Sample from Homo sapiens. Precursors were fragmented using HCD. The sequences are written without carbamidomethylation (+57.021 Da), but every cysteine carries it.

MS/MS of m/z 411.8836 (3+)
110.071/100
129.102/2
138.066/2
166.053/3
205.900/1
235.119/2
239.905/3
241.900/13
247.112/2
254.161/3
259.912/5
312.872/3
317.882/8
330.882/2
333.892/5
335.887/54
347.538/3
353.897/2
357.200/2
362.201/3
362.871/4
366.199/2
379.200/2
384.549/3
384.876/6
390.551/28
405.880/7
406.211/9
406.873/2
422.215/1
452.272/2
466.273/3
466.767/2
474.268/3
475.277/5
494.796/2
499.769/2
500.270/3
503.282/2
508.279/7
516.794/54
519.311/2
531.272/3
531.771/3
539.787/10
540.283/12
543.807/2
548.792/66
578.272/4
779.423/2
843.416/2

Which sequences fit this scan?
HPRHKQRQM(ox)
Posterior probability: 0.98
Other candidates: -

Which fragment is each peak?
110.07 is immonium H, 166.05 is y1, 235.12 is b2, 254.16 is PR internal, 366.20 is y8+++, 390.55 is parent-CH4SO+++, 405.88 is parent-H2O+++, 406.21 is parent-NH3+++, 422.22 is y6++, 500.27 is y7++, 516.79 is y8-CH4SO++, 540.28 is y8-NH3++, 548.79 is y8++, 578.27 is y4, 779.42 is y6-CH4SO, 843.42 is y6